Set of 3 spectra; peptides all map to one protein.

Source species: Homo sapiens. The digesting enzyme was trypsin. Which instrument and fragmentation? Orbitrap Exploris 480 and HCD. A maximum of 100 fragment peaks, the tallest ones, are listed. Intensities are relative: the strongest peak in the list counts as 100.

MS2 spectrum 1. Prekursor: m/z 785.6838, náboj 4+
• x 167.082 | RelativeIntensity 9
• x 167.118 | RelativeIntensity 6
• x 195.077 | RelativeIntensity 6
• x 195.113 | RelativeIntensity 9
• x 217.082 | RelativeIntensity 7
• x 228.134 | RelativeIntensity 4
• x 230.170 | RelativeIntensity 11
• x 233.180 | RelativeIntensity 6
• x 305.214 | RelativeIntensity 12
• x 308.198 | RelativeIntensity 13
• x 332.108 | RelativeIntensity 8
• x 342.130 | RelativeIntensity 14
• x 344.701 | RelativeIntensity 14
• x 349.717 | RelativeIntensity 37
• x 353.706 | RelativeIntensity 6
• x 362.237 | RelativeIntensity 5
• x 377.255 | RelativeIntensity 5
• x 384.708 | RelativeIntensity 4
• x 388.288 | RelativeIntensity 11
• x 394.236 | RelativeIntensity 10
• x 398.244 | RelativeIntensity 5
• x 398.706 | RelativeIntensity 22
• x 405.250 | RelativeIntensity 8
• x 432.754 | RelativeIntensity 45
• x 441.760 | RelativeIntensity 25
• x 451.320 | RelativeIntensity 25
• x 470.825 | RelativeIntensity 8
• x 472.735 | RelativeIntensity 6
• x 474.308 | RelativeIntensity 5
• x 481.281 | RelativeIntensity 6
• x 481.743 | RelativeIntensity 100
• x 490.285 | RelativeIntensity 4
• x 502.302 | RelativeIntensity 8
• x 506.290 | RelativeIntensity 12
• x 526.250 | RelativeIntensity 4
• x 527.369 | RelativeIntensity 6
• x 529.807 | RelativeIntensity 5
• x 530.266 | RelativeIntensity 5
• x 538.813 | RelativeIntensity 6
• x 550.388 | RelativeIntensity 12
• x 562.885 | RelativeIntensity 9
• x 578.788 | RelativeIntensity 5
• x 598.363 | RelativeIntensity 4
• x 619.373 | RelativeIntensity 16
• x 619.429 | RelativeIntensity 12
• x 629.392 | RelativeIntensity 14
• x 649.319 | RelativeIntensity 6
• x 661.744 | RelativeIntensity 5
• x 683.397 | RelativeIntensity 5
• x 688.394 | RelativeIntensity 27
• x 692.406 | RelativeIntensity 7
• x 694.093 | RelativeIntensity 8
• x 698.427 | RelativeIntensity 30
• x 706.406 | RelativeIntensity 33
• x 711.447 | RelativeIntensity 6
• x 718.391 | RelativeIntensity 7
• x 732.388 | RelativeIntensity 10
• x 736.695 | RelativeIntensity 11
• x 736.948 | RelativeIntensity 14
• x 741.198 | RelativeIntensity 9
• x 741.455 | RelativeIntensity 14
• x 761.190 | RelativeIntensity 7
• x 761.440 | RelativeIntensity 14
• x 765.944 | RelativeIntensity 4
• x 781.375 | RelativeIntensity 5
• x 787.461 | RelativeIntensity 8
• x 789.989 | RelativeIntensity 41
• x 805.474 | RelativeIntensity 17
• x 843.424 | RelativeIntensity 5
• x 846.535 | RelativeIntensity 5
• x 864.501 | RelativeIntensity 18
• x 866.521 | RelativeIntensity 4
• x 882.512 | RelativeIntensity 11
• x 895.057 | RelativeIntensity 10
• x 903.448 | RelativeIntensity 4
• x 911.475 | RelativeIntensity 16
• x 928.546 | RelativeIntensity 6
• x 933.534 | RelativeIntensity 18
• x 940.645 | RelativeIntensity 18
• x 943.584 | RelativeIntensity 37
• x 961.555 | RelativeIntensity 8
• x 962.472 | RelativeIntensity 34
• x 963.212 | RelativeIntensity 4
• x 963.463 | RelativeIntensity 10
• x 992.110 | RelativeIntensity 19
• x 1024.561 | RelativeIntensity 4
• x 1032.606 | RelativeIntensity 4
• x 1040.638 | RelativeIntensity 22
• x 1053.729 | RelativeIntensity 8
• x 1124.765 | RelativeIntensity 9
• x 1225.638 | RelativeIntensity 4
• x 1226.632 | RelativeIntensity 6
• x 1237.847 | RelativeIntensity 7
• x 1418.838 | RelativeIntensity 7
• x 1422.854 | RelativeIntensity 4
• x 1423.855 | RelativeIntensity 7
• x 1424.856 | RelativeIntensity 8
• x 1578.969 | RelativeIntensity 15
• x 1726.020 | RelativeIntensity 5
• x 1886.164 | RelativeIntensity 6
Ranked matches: {"[+304.2071]-GPRT[+79.9663]PS[+79.9663]PPPPIPEDIALGK[+304.2071]K[+304.2071]": 0.99}
Explained peaks: [(167.12, "int(PP-28)"), (195.11, "int(PP)"), (305.21, "whole tag"), (308.20, "b(3)^2"), (342.13, "int(PED)"), (349.72, "b(4)-98^2"), (362.24, "b(1)"), (398.24, "b(5)-98^2"), (398.71, "b(4)^2"), (405.25, "int(PPPI)"), (451.32, "y(1)"), (470.83, "y(3)^2"), (481.74, "b(6)-98^2"), (502.30, "int(PPPPI)"), (526.25, "int(PEDIA)"), (527.37, "y(4)^2"), (530.27, "b(7)-98^2"), (562.89, "y(5)^2"), (598.36, "b(3)-17"), (619.43, "y(6)^2"), (629.39, "y(12)^3"), (649.32, "int(PPIPED)"), (661.74, "y(13)^3"), (694.09, "y(14)^3"), (698.43, "b(4)-98"), (732.39, "b(11)-98^2"), (761.19, "prec-98^4"), (761.44, "prec-98^4 isotope"), (781.38, "b(11)^2"), (789.99, "y(9)^2"), (846.54, "y(10)^2"), (895.06, "y(11)^2"), (940.65, "y(3)"), (943.58, "y(12)^2"), (962.47, "b(6)-98"), (992.11, "y(13)^2"), (1040.64, "y(14)^2"), (1053.73, "y(4)"), (1124.77, "y(5)"), (1237.85, "y(6)"), (1578.97, "y(9)"), (1886.16, "y(12)")]

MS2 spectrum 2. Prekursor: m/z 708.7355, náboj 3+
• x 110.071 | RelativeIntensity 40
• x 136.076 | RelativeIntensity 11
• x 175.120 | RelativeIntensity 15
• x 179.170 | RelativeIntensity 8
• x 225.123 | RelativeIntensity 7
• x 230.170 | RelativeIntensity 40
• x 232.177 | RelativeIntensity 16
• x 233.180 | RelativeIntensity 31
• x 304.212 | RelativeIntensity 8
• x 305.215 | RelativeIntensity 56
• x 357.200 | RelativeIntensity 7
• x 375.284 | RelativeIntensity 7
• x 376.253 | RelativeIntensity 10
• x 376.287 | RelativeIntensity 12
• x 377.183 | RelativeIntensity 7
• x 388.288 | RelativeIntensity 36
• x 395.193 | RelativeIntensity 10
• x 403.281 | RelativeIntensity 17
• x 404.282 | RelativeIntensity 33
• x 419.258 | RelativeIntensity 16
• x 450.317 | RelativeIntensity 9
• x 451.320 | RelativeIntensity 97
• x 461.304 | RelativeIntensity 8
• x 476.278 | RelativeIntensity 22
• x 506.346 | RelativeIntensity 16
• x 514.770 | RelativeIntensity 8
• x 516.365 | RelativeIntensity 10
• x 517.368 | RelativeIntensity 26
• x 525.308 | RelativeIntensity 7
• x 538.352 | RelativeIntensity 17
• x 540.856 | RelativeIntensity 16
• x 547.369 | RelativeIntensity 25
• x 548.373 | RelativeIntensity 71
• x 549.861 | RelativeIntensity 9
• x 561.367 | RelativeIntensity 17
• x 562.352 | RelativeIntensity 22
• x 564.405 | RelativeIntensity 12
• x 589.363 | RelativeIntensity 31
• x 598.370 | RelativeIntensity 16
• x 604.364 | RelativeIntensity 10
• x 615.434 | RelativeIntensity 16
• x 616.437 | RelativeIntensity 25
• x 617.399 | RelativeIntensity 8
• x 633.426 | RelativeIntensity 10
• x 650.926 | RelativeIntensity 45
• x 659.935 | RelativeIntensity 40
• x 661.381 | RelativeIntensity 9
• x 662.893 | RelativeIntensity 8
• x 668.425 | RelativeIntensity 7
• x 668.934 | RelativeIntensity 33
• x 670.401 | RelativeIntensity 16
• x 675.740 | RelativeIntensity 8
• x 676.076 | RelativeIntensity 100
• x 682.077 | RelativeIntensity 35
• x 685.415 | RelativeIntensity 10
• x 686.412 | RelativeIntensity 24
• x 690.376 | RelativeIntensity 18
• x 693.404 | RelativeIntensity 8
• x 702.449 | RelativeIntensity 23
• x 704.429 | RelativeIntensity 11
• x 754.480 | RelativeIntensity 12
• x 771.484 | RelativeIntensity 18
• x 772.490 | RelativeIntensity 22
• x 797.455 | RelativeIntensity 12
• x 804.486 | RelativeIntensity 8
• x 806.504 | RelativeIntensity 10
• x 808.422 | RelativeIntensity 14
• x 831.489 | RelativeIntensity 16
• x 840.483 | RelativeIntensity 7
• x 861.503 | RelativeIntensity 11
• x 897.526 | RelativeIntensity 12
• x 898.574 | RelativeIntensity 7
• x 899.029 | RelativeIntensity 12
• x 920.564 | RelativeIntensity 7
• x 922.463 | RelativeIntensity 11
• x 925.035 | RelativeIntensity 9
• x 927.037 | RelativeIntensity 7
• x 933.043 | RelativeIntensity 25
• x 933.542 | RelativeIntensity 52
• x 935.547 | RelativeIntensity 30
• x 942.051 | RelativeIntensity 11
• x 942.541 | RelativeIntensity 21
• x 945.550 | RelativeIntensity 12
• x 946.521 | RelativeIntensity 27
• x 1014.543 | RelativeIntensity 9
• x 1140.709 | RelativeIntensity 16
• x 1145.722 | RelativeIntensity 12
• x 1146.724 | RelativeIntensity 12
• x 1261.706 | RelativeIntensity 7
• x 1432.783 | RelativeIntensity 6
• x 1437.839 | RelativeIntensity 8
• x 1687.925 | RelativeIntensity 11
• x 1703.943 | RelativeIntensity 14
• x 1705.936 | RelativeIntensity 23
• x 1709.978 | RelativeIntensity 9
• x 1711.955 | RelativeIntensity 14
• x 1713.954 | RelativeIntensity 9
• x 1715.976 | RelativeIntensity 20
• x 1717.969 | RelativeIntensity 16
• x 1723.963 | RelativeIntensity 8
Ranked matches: {"[+304.2071]-NGILEDS[+79.9663]QK[+304.2071]K[+304.2071]": 0.95}
Explained peaks: [(305.22, "whole tag"), (419.26, "b(1)"), (451.32, "y(1)"), (476.28, "b(2)"), (506.35, "y(3)^2"), (540.86, "y(4)-98^2"), (561.37, "a(3)"), (589.36, "b(3)"), (598.37, "y(5)-98^2"), (662.89, "y(6)-98^2"), (676.08, "prec-98^3"), (685.42, "b(4)-17"), (702.45, "b(4)"), (804.49, "y(9)-98^2"), (831.49, "b(5)"), (946.52, "b(6)"), (1687.93, "y(9)-18"), (1705.94, "y(9)")]

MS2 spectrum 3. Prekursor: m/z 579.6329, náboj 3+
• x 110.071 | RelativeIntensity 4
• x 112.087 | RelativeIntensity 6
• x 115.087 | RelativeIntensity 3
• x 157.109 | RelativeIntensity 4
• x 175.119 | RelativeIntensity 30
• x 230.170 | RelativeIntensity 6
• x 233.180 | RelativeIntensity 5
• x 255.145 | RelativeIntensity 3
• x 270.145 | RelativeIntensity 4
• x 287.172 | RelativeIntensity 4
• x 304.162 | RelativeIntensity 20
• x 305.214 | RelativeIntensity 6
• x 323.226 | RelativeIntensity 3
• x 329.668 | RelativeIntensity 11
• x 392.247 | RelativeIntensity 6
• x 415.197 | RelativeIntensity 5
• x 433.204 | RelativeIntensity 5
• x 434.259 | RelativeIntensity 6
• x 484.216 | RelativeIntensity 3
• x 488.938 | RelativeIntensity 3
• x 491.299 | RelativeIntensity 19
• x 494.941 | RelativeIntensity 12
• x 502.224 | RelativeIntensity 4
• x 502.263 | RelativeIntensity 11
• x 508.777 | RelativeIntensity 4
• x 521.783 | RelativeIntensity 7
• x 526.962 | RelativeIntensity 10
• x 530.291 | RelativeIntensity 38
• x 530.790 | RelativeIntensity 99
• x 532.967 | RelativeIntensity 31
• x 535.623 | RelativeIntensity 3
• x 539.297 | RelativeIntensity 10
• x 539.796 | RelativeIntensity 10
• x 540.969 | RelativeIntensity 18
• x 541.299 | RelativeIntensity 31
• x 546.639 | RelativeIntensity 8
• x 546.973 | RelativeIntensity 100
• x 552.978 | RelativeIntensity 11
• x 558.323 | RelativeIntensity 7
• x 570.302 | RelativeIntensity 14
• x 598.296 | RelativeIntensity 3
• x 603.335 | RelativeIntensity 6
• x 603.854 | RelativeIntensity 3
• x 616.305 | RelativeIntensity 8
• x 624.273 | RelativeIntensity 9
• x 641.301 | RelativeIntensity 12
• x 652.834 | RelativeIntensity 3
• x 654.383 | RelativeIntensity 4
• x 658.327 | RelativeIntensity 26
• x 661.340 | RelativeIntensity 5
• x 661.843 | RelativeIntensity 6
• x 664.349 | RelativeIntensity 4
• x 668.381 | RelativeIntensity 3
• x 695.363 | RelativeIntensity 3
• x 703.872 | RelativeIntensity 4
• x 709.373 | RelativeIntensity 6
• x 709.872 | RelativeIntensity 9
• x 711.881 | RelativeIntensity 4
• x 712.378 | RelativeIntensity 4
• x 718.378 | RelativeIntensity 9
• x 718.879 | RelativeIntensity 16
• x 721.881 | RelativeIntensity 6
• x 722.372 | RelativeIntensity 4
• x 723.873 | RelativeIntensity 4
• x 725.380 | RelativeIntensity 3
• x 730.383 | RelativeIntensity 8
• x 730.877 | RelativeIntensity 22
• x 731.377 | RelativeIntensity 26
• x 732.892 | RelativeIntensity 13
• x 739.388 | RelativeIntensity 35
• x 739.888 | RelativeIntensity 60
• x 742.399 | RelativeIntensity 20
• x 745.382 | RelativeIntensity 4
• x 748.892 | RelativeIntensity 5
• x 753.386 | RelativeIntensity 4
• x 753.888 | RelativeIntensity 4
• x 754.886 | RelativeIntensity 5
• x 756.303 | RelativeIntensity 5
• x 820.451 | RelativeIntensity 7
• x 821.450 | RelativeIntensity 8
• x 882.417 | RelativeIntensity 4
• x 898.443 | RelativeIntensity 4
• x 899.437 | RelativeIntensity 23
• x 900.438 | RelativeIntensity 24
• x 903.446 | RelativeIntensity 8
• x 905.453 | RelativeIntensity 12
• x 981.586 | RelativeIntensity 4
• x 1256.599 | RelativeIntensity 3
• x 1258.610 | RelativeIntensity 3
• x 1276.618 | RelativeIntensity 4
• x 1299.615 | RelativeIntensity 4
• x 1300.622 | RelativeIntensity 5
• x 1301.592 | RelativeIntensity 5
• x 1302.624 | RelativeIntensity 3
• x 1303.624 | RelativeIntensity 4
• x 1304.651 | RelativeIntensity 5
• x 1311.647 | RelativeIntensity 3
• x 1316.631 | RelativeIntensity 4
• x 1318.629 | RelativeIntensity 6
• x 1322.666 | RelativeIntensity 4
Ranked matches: {"[+304.2071]-EK[+304.2071]DS[+79.9663]REER": 0.98}
Explained peaks: [(112.09, "Imm-R-17"), (157.11, "y(1)-18"), (175.12, "y(1)"), (304.16, "y(2)"), (305.21, "whole tag"), (329.67, "y(5)-98^2"), (415.20, "y(3)-18"), (433.20, "y(3)"), (434.26, "b(1)"), (491.30, "b(3)^2"), (546.97, "prec-98^3"), (603.34, "y(7)-98^2"), (603.85, "b(5)-98^2"), (658.33, "y(5)-98"), (668.38, "b(6)-98^2"), (756.30, "y(5)"), (981.59, "b(3)"), (1303.62, "y(7)")]

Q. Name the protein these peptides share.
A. Zinc finger CCCH domain-containing protein 13 (ZC3H13, Q5T200).